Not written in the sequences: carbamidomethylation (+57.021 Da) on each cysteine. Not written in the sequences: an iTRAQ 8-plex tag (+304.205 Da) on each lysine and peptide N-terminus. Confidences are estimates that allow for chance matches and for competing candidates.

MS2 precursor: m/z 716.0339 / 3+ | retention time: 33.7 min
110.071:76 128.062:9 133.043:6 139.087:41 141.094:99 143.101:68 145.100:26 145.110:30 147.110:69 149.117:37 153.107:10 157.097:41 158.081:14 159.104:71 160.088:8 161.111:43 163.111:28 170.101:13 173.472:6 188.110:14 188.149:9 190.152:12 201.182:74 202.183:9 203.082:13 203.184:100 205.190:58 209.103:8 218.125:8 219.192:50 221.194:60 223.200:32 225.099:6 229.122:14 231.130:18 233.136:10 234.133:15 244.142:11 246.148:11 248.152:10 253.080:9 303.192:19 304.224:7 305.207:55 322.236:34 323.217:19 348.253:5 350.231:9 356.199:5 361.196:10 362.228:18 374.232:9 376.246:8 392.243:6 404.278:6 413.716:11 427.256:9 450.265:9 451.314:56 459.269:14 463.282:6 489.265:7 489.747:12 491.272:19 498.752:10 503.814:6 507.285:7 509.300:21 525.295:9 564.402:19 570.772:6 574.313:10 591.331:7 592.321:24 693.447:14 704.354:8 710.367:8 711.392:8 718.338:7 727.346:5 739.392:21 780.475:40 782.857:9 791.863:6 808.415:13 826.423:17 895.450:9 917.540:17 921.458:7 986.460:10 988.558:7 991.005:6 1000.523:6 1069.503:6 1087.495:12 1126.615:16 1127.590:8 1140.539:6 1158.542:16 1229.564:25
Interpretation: GETFSCTAAHSELK - firm
Molecular formula: C78[13C]14H148N24[15N]2O30S
Monoisotopic mass: 2145.0986 Da
Error: -8.7 ppm
Explained intensity: 25%
Cleavages seen: 13 of 13
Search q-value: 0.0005
Precursor neutral mass: 2145.080 Da
Explained peaks: 110.071 imm H | 133.043 imm C(cam) | 362.228 b1 | 450.265 y5-H2O++ | 451.314 y1 | 459.269 y5++ | 463.282 a2 | 491.272 b2 | 564.402 y2 | 574.313 b3-H2O | 592.321 b3 | 693.447 y3 | 704.354 y10++ | 710.367 p-NH3+++ | 711.392 a4 | 718.338 b11-H2O++ | 727.346 b11++ | 739.392 b4 | 780.475 y4 | 782.857 b12-H2O++ | 791.863 b12++ | 808.415 b5-H2O | 826.423 b5 | 917.540 y5 | 986.460 b6 | 988.558 y6 | 1069.503 b7-H2O | 1087.495 b7 | 1140.539 b8-H2O | 1158.542 b8 | 1229.564 b9

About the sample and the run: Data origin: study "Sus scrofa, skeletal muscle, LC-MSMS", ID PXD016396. Organism(s): Sus scrofa domesticus. Sample details: run type: fraction series; strain: Duroc x Landrace x Large White crossbred; material: longissimus dorsi skeletal muscle; multiplexed diets: control (1.31% lysine), lysine deficiency (0.83% lysine), lysine rescue, pooled reference; fraction: 10. Proteolytic enzyme: trypsin. Tandem mass spectra were obtained on Orbitrap Fusion by means of HCD fragmentation.